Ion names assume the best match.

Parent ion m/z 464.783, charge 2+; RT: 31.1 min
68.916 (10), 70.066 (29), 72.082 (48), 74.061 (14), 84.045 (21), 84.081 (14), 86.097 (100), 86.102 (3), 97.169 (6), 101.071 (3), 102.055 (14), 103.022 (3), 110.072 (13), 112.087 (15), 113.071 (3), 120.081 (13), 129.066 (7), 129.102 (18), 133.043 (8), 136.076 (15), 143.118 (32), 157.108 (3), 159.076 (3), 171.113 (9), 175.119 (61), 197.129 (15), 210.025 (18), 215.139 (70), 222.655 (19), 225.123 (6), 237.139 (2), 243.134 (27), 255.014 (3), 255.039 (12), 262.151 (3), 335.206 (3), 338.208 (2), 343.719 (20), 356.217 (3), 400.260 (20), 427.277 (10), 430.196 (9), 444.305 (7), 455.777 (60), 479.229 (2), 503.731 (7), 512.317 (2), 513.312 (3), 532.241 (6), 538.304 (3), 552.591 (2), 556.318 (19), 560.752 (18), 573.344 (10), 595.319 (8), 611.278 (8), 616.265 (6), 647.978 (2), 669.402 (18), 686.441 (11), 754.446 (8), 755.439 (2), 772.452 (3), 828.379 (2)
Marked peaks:
175.119	y_1
444.305	y_3
573.344	y_4
343.719	y_5^2
400.260	y_6^2
243.134	b_2
356.217	b_3
754.446	b_6
157.108	y_1-18
427.277	y_3-17
556.318	y_4-17
669.402	y_5-17
335.206	y_5-17^2
225.123	b_2-18
338.208	b_3-18
102.055	a_1
215.139	a_2
455.777	precursor-18^2
512.317	int IELR
84.045	immonium E-18
86.097	immonium L/I
112.087	immonium R-17
Possible peptides:
- EIIELRR (prob. 95%)
Modified residues: none; Calculated mass: 927.5502 Da; Intensity explained: 55%; Backbone bonds with an ion: 5 of 6; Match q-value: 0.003

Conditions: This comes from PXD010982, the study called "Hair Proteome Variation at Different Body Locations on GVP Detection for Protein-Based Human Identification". Biological source: Homo sapiens. Sample details: material: hair. The sample was digested using trypsin. The fragmentation method was HCD, and the measurements were made on Q Exactive.